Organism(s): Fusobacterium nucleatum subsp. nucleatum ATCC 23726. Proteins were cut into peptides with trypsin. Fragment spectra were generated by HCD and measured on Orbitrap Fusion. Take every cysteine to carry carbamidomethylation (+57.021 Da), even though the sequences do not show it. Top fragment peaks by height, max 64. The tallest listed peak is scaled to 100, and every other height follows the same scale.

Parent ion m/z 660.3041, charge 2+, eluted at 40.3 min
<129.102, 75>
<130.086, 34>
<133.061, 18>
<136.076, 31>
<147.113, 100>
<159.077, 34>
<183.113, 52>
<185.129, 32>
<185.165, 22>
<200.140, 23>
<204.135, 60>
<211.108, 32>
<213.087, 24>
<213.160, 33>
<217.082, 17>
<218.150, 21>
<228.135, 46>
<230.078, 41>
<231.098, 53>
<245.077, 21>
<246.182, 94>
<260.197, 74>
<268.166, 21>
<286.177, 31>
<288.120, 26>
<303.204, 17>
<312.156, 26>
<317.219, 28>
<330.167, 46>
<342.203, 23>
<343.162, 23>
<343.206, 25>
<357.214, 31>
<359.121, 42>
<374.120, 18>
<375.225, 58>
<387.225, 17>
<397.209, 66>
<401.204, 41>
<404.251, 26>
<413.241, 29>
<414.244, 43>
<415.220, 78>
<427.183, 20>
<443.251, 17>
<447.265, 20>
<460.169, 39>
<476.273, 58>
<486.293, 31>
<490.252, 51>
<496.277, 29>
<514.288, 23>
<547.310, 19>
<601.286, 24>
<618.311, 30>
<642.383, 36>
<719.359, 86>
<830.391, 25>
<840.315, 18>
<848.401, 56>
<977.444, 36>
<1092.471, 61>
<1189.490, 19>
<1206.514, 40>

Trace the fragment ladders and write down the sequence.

The precursor's neutral mass is 1318.594 Da, given m/z 660.3041 and charge 2+.

Here is the y series, read from the C-terminus and starting from water plus a proton (19.018):
y1 147.113: +128.095 = K
y2 260.197: +113.084 = L/I
y3 375.225: +115.028 = D
y4 490.252: +115.027 = D
y5 618.311: +128.059 = Q
y6 719.359: +101.048 = T
y7 848.401: +129.042 = E
y8 977.444: +129.043 = E
y9 1092.471: +115.027 = D
y10 1206.514: +114.043 = N
Delta mass, final y ion to intact peptide (MH+): 113.09 = L/I

b series, read from the N-terminus, starting from a proton (1.007):
b2 228.135: +227.128 = a gap that could be A + R, or L/I + N, or Q + V
b3 343.162: +115.027 = D

The matched peptide is INDEETQDDLK, calculated mass 1318.589 Da. The mass differences alone cannot distinguish L from I.

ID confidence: confident
Fragment matches: y(1)-H2O (129.102), y(1)-NH3 (130.086), y(1) (147.113), a(2) (200.140), b(2)-NH3 (211.108), b(2) (228.135), y(2) (260.197), b(3) (343.162), y(3)-H2O (357.214), int. NDE (359.121), int. DEE (374.120), y(3) (375.225), int. TQDD (460.169), y(4) (490.252), y(5)-NH3 (601.286), y(5) (618.311), y(6) (719.359), y(7)-H2O (830.391), y(7) (848.401), y(8) (977.444), y(9) (1092.471), y(10)-NH3 (1189.490), y(10) (1206.514)